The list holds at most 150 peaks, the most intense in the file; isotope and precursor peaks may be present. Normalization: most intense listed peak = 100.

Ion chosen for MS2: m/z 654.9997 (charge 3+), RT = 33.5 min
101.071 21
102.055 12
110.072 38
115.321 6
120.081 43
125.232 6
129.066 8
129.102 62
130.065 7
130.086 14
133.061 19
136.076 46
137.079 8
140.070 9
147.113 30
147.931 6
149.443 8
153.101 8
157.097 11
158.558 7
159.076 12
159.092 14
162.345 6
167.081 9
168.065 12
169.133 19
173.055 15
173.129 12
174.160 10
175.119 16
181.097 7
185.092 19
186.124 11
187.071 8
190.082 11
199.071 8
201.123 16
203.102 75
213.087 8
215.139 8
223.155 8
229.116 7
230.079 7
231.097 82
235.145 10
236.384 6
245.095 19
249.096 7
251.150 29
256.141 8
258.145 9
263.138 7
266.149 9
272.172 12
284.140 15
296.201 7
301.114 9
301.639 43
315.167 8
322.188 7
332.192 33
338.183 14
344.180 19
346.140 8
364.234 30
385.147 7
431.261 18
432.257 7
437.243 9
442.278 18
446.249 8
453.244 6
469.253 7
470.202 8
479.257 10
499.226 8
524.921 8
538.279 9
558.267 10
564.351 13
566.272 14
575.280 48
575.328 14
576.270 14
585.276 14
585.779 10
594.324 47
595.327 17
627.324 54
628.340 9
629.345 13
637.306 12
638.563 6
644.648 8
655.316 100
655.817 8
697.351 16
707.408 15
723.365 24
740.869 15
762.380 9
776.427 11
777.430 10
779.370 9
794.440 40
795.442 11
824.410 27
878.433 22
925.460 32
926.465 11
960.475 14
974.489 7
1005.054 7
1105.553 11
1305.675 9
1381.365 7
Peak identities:
231.097 → b2
203.102 → a2
129.102 → y1-H2O
594.324 → b5
136.076 → Imm-Y
794.440 → b7
110.072 → Imm-H
332.192 → y3
925.460 → y8
147.113 → y1
364.234 → internal-ILH
824.410 → y7
723.365 → y6
101.071 → Imm-Q
344.180 → b3
431.261 → y4
595.327 → b5 iso1
707.408 → b6
130.086 → y1-NH3
585.276 → y10^2
338.183 → internal-HLS
576.270 → y10-H2O^2
102.055 → Imm-E
776.427 → b7-H2O
1105.553 → y10-CH4SO
795.442 → b7 iso1
926.465 → y8 iso1
777.430 → b7-H2O iso1
585.779 → y10^2 iso1
258.145 → y2-NH3
437.243 → b8-H2O^2
315.167 → y3-NH3
137.079 → Imm-Y iso1
213.087 → b2-H2O
446.249 → b8^2
346.140 → internal-PM(+15.99)T
Possible sequences: {"TEILHLSPM(+15.99)TTEYVGQK": "high, 99%"}
Formula: C86H139N21O29S
Monoisotopic mass: 1961.9768 Da
Error: +0.2 ppm
Matched intensity: 44%
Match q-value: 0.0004
Precursor neutral mass: 1961.977 Da

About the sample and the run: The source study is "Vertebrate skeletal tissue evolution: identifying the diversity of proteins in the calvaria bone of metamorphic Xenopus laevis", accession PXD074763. The specimen is from Xenopus laevis. Recorded for this sample: material: calvaria bone (frontoparietal); time: stage NF60 (metamorphic tadpole). Proteolysis was carried out with trypsin. MS2 spectra: HCD, acquired on Q Exactive HF-X.